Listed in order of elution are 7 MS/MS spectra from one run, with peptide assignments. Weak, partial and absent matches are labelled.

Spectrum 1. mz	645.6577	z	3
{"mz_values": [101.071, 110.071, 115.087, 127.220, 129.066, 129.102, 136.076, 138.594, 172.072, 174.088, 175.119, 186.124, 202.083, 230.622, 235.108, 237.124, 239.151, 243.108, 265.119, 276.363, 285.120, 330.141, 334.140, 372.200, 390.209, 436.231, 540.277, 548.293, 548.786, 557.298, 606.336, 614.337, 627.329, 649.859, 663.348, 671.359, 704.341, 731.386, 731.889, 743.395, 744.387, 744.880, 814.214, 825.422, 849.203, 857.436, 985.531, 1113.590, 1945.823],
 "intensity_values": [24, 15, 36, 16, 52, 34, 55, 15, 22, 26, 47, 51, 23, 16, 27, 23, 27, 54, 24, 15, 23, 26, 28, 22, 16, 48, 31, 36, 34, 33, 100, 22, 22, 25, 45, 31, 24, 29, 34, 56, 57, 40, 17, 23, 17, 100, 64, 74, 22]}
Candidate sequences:
* AGNSTYARQ(+0.98)KNHGINFR (85%)
Modified residues: deamidation on Q9; Molecular formula: C82H127N29O26; Bond coverage: 10 of 16
Fragment assignments: 101.071 [a2], 110.071 [H immonium], 129.066 [b2], 136.076 [Y immonium], 172.072 [internal GN], 174.088 [internal NS-CO], 175.119 [y1], 202.083 [internal NS], 235.108 [internal YA], 237.124 [internal TY-CO], 243.108 [b3], 265.119 [internal TY], 330.141 [b4], 372.200 [y6^2+], 436.231 [y3], 606.336 [y5], 627.329 [y10-NH3^2+], 671.359 [y11^2+], 743.395 [y6], 857.436 [y7], 985.531 [y8]

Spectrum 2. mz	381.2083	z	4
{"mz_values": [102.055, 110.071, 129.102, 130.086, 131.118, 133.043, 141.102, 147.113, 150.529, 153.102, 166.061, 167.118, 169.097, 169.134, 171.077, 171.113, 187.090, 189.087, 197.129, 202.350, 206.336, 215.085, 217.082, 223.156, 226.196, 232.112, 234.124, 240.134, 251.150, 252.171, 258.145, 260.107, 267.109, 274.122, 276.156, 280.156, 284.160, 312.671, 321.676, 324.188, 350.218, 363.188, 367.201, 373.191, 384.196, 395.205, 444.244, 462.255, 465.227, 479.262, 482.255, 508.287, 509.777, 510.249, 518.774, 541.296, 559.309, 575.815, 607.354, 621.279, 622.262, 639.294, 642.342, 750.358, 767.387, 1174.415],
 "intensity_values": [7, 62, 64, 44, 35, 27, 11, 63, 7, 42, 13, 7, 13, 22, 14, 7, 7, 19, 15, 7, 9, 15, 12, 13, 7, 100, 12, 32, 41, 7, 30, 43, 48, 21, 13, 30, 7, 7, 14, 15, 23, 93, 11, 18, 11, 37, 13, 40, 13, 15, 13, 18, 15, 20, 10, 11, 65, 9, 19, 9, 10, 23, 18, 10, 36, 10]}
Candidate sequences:
* LC(+57.02)VLHEKT(-18.01)PVSEK (90%)
Modified residues: carbamidomethylation on C2 and dehydration on T8; Molecular formula: C67H112N18O20S; Bond coverage: 9 of 12
Fragment assignments: 102.055 [E immonium], 110.071 [H immonium], 129.102 [y1-H2O], 130.086 [y1-NH3], 133.043 [C(cam) immonium], 147.113 [y1], 258.145 [y2-H2O], 274.122 [b2], 276.156 [y2], 280.156 [y5^2+], 284.160 [internal PVS], 312.671 [y6-H2O^2+], 321.676 [y6^2+], 350.218 [internal VLH], 363.188 [y3], 367.201 [internal T(-18.01)PVS], 373.191 [b3], 395.205 [internal HEK], 444.244 [y4-H2O], 462.255 [y4], 479.262 [internal VLHE], 482.255 [b8^2+], 508.287 [internal LHEK], 510.249 [internal C(+57.02)VLH], 518.774 [y9^2+], 541.296 [y5-H2O], 559.309 [y5], 642.342 [y6]

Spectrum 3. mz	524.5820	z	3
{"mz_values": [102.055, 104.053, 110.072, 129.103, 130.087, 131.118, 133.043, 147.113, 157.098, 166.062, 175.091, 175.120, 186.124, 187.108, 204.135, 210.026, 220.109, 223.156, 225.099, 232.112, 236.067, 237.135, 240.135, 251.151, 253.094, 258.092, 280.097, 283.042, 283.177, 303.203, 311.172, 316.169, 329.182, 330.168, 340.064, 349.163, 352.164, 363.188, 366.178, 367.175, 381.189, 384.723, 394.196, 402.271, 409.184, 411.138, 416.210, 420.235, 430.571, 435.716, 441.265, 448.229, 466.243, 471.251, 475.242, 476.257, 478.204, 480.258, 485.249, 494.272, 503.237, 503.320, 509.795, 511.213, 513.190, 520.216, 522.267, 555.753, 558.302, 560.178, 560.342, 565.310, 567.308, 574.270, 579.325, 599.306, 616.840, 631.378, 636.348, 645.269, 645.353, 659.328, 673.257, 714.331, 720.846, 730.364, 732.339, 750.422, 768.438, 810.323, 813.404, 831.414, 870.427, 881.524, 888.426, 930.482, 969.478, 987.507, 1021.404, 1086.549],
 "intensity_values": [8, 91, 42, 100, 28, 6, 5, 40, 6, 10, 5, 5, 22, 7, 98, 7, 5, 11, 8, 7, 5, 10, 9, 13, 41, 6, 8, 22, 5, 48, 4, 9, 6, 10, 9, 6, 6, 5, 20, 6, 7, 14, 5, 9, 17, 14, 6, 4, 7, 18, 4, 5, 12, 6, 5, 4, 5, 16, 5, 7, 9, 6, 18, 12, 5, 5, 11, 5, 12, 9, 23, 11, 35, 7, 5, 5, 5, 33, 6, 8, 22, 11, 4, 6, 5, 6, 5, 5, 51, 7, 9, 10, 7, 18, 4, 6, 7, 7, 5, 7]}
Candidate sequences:
* MC(+47.98)GVDHIHAGTVVGK (90%)
Modified residues: trioxidation on C2; Molecular formula: C64H106N20O22S2; Bond coverage: 14 of 14
Fragment assignments: 104.053 [M immonium], 110.072 [H immonium], 129.103 [y1-H2O], 130.087 [y1-NH3], 147.113 [y1], 157.098 [internal GV], 186.124 [y2-H2O], 187.108 [y2-NH3], 204.135 [y2], 223.156 [internal HI-CO], 225.099 [internal DH-CO], 251.151 [internal HI], 253.094 [internal DH], 283.042 [b2], 303.203 [y3], 329.182 [internal AGTV], 340.064 [b3], 352.164 [internal VDH], 366.178 [internal DHI], 367.175 [internal HAGT], 384.723 [y8^2+], 402.271 [y4], 409.184 [internal GVDH], 430.571 [y13^3+], 441.265 [y9^2+], 503.237 [internal DHIH], 503.320 [y5], 509.795 [y10^2+], 558.302 [y11-H2O^2+], 560.342 [y6], 567.308 [y11^2+], 616.840 [y12^2+], 631.378 [y7], 636.348 [y13-H2O^2+], 645.353 [y13^2+], 720.846 [y14^2+], 750.422 [y8-H2O], 768.438 [y8], 881.524 [y9]

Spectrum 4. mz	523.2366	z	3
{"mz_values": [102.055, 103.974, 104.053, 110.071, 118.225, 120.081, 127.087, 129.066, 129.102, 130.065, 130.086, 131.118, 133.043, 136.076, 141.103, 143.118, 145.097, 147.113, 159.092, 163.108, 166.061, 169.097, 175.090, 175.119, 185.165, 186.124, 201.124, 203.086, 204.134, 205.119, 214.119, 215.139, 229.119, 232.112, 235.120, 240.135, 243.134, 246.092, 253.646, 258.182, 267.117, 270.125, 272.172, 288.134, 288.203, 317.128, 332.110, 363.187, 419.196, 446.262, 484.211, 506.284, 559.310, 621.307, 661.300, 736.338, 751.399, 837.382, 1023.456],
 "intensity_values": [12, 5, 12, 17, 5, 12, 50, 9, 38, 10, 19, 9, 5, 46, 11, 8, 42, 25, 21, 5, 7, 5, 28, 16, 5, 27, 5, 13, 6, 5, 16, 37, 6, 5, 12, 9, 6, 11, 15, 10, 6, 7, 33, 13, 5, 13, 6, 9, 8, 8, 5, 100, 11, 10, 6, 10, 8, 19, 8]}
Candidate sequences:
* AMNVEWTDDPHPR (99%)
Modified residues: none; Molecular formula: C67H98N20O22S; Bond coverage: 10 of 12
Fragment assignments: 102.055 [E immonium], 104.053 [M immonium], 110.071 [H immonium], 159.092 [W immonium], 175.090 [a2], 175.119 [y1], 203.086 [b2], 205.119 [y3^2+], 253.646 [y4^2+], 272.172 [y2], 317.128 [b3], 332.110 [internal TDD], 419.196 [y7^2+], 506.284 [y4], 621.307 [y5], 736.338 [y6], 837.382 [y7], 1023.456 [y8]

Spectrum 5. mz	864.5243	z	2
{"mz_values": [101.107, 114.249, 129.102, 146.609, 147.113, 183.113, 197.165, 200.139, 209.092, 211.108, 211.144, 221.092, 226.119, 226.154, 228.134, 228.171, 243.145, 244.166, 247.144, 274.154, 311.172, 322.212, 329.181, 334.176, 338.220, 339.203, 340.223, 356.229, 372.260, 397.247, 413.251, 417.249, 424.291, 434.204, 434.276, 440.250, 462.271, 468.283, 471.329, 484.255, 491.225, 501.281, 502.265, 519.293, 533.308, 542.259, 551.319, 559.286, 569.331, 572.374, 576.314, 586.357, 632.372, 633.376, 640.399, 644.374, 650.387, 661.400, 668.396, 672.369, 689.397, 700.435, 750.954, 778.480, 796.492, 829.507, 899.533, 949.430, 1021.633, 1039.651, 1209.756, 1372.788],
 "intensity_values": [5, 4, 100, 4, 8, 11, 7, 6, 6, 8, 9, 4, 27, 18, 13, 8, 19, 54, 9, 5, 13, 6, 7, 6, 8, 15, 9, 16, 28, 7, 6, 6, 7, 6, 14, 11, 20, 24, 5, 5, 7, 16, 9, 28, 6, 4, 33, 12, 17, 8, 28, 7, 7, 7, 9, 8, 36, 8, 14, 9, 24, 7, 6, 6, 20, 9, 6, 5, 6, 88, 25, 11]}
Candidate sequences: unknown

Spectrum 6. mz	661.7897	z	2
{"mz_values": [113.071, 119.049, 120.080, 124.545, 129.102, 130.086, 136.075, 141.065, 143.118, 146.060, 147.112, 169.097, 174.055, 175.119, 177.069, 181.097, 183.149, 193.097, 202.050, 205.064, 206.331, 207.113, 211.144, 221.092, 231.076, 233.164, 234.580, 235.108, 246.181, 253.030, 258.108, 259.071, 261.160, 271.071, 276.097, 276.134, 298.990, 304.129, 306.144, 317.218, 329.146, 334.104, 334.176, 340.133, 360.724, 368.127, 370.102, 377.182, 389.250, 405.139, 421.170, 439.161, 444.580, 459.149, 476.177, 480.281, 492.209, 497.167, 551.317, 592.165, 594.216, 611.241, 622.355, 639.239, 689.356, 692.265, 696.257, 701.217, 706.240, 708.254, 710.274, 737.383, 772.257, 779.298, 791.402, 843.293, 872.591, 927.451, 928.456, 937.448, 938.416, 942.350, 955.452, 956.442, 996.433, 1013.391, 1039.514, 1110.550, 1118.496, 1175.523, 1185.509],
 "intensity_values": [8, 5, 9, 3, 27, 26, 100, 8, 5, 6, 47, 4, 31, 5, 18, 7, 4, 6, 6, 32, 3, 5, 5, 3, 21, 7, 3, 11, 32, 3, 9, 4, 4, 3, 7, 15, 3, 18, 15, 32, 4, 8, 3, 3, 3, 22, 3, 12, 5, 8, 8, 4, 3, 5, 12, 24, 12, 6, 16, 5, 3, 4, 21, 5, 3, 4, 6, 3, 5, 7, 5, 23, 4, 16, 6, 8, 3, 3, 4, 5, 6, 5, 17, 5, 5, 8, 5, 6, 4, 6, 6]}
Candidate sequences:
* M(+15.99)GYW(+31.99)DAAYAVK (90%)
Modified residues: oxidation on M1 and dioxidation on W4; Molecular formula: C60H83N13O19S; Bond coverage: 10 of 10
Fragment assignments: 129.102 [y1-H2O], 130.086 [y1-NH3], 136.075 [Y immonium], 141.065 [b2-CH4SO], 147.112 [y1], 177.069 [a2], 193.097 [internal GY-CO], 205.064 [b2], 207.113 [internal AY-CO], 221.092 [internal GY], 235.108 [internal AY], 246.181 [y2], 258.108 [internal DAA], 304.129 [b3-CH4SO], 306.144 [internal AAY], 317.218 [y3], 334.104 [internal W(+31.99)D], 334.176 [internal YAV], 340.133 [a3], 368.127 [b3], 377.182 [internal AAYA], 405.139 [internal W(+31.99)DA], 421.170 [internal DAAY], 439.161 [internal GYW(+31.99)], 476.177 [internal W(+31.99)DAA], 480.281 [y4], 497.167 [internal YW(+31.99)D], 551.317 [y5], 622.355 [y6], 701.217 [b5], 737.383 [y7], 772.257 [b6], 779.298 [b7-CH4SO], 843.293 [b7], 937.448 [y8-H2O], 938.416 [y8-NH3], 955.452 [y8], 1013.391 [b9-CH4SO], 1175.523 [y10]

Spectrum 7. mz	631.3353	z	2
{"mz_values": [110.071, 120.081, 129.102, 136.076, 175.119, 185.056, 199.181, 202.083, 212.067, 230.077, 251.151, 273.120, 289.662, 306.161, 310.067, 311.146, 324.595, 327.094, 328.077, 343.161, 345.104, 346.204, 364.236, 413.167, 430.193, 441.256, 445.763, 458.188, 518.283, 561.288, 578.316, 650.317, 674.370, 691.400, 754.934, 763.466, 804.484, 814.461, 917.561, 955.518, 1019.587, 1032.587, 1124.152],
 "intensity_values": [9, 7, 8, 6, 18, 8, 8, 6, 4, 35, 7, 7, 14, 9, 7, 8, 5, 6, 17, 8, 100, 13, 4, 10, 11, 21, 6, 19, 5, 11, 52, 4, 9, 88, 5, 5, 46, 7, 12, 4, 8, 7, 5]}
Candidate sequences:
* DNDLILHLH(+15.99)R (75%)
Fragment assignments: 110.071 [H immonium], 175.119 [y1], 202.083 [a2], 212.067 [b2-H2O], 230.077 [b2], 251.151 [internal LH], 311.146 [y2-NH3], 327.094 [b3-H2O], 328.077 [b3-NH3], 343.161 [internal NDL], 345.104 [b3], 346.204 [y5^2+], 364.236 [internal ILH], 430.193 [a4], 441.256 [y3], 458.188 [b4], 561.288 [y4-NH3], 578.316 [y4], 674.370 [y5-NH3], 691.400 [y5], 804.484 [y6], 917.561 [y7], 1032.587 [y8]

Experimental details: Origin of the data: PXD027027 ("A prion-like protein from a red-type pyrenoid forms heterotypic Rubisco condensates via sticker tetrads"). The sample was prepared from Phaeodactylum tricornutum CCAP 1055/1. Proteolysis was carried out with trypsin. Spectra were acquired by HCD fragmentation; the instrument was Q Exactive.